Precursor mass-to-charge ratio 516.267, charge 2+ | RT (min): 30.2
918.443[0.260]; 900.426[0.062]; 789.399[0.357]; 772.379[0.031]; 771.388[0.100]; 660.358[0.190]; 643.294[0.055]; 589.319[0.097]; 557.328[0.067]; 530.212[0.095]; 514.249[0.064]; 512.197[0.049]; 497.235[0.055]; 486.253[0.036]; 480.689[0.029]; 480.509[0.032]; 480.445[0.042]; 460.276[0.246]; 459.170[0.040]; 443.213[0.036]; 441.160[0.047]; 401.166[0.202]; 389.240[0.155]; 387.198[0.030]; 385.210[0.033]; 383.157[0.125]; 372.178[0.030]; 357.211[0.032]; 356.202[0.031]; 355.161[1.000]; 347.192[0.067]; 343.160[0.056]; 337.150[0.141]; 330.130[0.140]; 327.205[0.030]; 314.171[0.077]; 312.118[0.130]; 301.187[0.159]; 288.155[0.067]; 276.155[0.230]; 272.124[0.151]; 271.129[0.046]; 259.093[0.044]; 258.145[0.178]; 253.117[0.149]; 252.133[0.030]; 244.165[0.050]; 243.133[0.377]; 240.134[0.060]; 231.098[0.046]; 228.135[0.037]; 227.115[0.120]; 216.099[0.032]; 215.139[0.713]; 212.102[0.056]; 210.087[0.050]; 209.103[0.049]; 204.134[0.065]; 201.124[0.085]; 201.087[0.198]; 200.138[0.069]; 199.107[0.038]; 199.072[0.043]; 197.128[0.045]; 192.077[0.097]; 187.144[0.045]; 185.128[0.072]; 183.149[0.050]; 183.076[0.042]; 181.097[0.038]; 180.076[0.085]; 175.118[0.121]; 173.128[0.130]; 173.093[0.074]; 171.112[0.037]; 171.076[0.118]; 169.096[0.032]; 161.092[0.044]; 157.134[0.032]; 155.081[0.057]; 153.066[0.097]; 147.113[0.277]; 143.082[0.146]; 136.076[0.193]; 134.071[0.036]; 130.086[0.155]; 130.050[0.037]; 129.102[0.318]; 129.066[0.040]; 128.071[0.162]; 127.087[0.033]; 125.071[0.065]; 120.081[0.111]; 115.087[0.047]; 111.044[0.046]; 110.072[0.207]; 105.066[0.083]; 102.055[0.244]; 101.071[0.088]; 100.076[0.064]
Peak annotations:
y1 +K	147.113
y2 +E	276.155
y3 +I	389.240
y4 +A	460.276
y5 +E	589.319
y6 +A	660.358
y7 +E	789.399
y8 +E	918.443
b2 +IE	243.133
b3 +E	372.178
b4 +A	443.213
b6 +EA	643.294
y1-H2O	129.102
y1-NH3	130.086
y2-H2O	258.145
y7-H2O	771.388
y7-NH3	772.379
y8-H2O	900.426
a2	215.139
internal AEA	272.124
internal EEA-H2O	312.118
internal EAI	314.171
internal EEA	330.130
internal AEAI	385.210
internal EAEA	401.166
internal EEAE	459.170
E immonium	102.055
Best match: IEEAEAIEK
Confidence in the match: 0.99
Modifications: none
Formula: C44H74N10O18
Calculated monoisotopic mass: 1030.5183 Da
Cleavages seen: 8 of 8
Protein: EG:EG0003.2 protein (Fbgn0014870;psi protein) (Psi, O96828)
Protein positions: 677-685
Protein's organism: Drosophila melanogaster
Stretches of unproven order: none

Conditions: Sample from Drosophila melanogaster. Digest: trypsin. Acquisition: HCD on Q Exactive.